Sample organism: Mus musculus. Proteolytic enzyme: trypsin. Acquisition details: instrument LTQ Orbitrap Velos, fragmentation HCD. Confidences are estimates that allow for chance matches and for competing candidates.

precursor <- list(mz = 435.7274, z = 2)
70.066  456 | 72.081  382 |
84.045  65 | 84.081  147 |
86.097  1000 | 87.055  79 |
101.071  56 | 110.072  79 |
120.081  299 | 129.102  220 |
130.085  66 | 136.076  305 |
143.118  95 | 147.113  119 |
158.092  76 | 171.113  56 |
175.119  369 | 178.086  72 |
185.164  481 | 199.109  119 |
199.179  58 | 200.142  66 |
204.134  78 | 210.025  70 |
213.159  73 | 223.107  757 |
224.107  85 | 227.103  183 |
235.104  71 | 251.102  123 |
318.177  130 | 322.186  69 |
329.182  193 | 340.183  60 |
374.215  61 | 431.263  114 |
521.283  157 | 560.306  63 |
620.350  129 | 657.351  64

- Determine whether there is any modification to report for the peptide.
  None to report.

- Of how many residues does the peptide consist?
  Peptide length = 7 residues.

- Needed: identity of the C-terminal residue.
  It is arginine (R).

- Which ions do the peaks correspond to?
  72.08: immonium V
84.05: immonium Q-NH3
101.07: immonium Q
120.08: immonium F
136.08: immonium Y
158.09: y1-NH3
175.12: y1
223.11: a2
251.10: b2
374.22: y3
521.28: y4
620.35: y5

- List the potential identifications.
  SYVFQAR
Certainty: 99%
Likely interfering peptide: VIPELNGK (2+, m/z 435.26): y1 147.11, y2 204.13, b2 213.16, y3 318.18, y4 431.26, y5 560.31, y6 657.35